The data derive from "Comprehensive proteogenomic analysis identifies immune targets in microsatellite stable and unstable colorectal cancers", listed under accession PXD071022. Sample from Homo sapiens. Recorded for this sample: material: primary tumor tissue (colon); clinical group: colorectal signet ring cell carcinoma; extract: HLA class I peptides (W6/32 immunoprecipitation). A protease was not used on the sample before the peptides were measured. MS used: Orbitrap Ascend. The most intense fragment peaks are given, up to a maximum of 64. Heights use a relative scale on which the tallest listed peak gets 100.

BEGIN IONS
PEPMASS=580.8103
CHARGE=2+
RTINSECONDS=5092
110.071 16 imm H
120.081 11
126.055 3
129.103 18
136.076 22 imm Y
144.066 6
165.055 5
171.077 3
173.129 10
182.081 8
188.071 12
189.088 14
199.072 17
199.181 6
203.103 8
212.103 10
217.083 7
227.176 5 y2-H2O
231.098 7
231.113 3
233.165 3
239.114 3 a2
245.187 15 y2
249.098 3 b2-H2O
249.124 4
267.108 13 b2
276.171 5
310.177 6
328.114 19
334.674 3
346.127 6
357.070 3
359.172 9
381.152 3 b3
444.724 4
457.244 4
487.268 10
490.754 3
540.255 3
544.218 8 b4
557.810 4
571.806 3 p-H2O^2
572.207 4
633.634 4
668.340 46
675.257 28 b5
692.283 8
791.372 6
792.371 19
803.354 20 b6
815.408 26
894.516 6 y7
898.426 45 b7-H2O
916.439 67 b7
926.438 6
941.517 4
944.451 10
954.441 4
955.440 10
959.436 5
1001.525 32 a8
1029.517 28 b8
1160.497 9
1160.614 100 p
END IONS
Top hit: HENYMKILL (confidence 99%)
PTMs: none; Molecular formula: C53H85N13O14S; Error: +0.1 ppm; Explained intensity: 51%; Bond coverage: 7 of 8; Species: Homo sapiens; Measured neutral mass: 1159.606 Da
Another precursor seems to contribute: DTEFPNFKY (2+, m/z 580.77): y1 = 182.081, b2 = 217.083, y2 = 310.177, b3 = 346.127, y3 = 457.244, y5 = 668.340, y6 = 815.408, y7 = 944.451